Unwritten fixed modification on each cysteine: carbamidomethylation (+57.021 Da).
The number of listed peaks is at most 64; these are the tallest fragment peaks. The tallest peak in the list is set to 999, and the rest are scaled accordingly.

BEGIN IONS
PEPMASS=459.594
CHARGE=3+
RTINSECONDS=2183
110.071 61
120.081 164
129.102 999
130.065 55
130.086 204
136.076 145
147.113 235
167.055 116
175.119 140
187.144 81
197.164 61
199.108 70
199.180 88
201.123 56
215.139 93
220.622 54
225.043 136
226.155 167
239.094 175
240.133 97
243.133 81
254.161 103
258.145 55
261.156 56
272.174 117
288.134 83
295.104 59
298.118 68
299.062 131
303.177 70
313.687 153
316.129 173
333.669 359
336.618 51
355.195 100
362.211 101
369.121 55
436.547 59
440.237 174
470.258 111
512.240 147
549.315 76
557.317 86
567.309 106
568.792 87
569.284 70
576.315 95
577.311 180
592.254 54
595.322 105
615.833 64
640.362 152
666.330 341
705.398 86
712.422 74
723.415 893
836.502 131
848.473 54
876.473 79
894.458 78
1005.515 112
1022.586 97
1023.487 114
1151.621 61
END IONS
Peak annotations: 147.113 -> y1+, 470.258 -> y4+, 313.687 -> y5++, 723.415 -> y6+, 362.211 -> y6++, 836.502 -> y7+, 1022.586 -> y8+, 1151.621 -> y9+, 576.315 -> y9++, 640.362 -> y10++, 226.155 -> b2+, 355.195 -> b3+, 615.833 -> b10++, 129.102 -> y1-H2O+, 130.086 -> y1-NH3+, 258.145 -> y2-H2O+, 705.398 -> y6-H2O+, 567.309 -> y9-H2O++, 577.311 -> int PRPPE
Putative IDs:
1. PKEWIPRPPEK	high
Backbone bonds with an ion: 8 of 10; Protein: Platelet-activating factor acetylhydrolase IB subunit beta (PAFAH1B1, P43034); Residues: 91-101

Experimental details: Origin (species): Homo sapiens. Fragmented by HCD.